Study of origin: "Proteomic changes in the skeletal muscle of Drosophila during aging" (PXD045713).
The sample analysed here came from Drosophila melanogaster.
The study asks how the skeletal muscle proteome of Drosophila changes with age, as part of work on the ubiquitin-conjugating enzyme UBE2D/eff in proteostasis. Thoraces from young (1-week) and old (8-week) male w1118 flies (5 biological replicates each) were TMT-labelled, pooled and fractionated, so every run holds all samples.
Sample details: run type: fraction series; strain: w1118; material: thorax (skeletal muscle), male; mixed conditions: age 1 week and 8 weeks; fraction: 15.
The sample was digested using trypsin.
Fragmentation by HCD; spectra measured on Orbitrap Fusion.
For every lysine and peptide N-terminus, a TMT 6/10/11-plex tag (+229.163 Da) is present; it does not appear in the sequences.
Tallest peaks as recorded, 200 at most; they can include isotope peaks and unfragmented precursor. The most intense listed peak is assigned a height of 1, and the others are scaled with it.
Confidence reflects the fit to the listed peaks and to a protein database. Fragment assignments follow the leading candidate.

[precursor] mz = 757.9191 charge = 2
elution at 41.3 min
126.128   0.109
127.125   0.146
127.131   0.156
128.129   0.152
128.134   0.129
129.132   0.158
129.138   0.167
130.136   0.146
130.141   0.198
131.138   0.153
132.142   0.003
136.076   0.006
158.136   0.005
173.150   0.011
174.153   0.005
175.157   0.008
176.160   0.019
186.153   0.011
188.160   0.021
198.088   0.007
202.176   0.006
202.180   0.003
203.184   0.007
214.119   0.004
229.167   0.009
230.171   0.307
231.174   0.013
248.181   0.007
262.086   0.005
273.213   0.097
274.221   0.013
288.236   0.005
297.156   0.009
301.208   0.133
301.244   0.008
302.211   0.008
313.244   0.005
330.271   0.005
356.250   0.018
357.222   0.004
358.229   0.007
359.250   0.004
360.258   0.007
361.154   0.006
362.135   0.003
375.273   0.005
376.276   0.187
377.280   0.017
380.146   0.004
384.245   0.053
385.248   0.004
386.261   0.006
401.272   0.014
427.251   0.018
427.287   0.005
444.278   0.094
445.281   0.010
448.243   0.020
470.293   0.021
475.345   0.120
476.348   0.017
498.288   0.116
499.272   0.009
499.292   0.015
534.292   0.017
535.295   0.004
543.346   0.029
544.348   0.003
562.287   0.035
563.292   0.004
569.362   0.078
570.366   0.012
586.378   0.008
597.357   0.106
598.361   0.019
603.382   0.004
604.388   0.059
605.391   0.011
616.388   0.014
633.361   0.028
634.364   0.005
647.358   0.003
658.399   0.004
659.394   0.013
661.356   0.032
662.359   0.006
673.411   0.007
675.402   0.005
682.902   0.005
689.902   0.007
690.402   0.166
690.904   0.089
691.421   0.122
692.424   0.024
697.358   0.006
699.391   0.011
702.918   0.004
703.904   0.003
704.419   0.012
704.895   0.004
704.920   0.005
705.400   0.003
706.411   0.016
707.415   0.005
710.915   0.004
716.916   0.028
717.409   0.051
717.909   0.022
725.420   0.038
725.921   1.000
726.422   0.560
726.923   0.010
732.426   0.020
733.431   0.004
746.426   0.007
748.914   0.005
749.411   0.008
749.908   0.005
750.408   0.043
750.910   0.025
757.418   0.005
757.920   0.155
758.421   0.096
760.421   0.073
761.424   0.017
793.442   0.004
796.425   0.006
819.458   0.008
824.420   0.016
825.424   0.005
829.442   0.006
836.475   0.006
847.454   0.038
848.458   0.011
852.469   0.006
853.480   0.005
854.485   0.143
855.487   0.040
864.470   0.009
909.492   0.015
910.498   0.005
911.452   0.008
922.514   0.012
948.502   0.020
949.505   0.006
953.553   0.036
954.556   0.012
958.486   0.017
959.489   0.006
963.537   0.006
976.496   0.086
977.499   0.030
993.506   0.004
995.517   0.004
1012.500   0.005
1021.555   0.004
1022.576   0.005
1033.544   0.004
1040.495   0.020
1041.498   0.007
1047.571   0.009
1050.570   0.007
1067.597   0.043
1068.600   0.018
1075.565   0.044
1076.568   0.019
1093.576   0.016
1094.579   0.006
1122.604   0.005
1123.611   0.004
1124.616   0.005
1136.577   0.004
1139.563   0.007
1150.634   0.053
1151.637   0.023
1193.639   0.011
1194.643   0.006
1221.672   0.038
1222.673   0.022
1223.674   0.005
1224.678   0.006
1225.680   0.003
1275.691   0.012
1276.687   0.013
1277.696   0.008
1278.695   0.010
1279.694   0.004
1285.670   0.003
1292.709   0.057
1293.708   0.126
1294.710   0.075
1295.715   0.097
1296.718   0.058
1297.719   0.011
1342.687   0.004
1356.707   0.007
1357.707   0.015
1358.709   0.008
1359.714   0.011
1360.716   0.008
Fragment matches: y1+ 376.276, y2+ 475.345, y3+ 604.388, y4+ 691.421, y5+ 854.485, y6+ 953.553, y7+ 1067.597, b1+ 301.208, b2+ 448.243, b3+ 562.287, b4+ 661.356, b5+ 824.420, b6+ 911.452, b7+ 1040.495, b8+ 1139.563, y1-NH3+ 359.250, y3-H2O+ 586.378, y4-H2O+ 673.411, y5-H2O+ 836.475, y7-NH3+ 1050.570, y8-CH4SO+ 1150.634, b2-CH4SO+ 384.245, b3-CH4SO+ 498.288, b4-CH4SO+ 597.357, b5-CH4SO+ 760.421, b6-CH4SO+ 847.454, b7-CH4SO+ 976.496, b8-CH4SO+ 1075.565, a1+ 273.213, a4+ 633.361, a5+ 796.425, a7+ 1012.500, precursor-CH4SO++ 725.921, precursor-H2O++ 748.914, precursor-NH3++ 749.411, precursor++ 757.920, int(M(+15.99)NV) 361.154, int(YSE-H2O) 362.135, int(YSE) 380.146, Y immonium 136.076, intact tag 230.171, reporter 126.128, reporter 127.125, reporter 127.131, reporter 128.129, reporter 128.134, reporter 129.132, reporter 129.138, reporter 130.136, reporter 130.141, reporter 131.138, reporter 13C 132.142, intact tag 13C 231.174, b1+ 13C 302.211, y1+ 13C 377.280, b2-CH4SO+ 13C 385.248, y2+ 13C 476.348, b3-CH4SO+ 13C 499.292, b3+ 13C 563.292, b4-CH4SO+ 13C 598.361, y3+ 13C 605.391, a4+ 13C 634.364, b4+ 13C 662.359, y4+ 13C 692.424, precursor-CH4SO++ 13C 726.422, precursor-CH4SO++ 13C2 726.923, precursor-NH3++ 13C 749.908, precursor++ 13C 758.421, b5-CH4SO+ 13C 761.424, b5+ 13C 825.424, b6-CH4SO+ 13C 848.458, y5+ 13C 855.487, y6+ 13C 954.556, b7-CH4SO+ 13C 977.499, b7+ 13C 1041.498, y7+ 13C 1068.600, b8-CH4SO+ 13C 1076.568, y8-CH4SO+ 13C 1151.637
Putative peptide: AM(+15.99)NVYSEVK
Chance of being right: 0.99
Formula: C61[13C]8H113N13[15N]2O20S
Explained intensity: 74%
Backbone bonds with an ion: 8 of 8
From protein: ATP synthase subunit b, mitochondrial (ATPsynB, Q94516)
Residues: 176-184
Species: Drosophila melanogaster
Measured neutral mass: 1513.824 Da
Order not fixed by the main ion series: none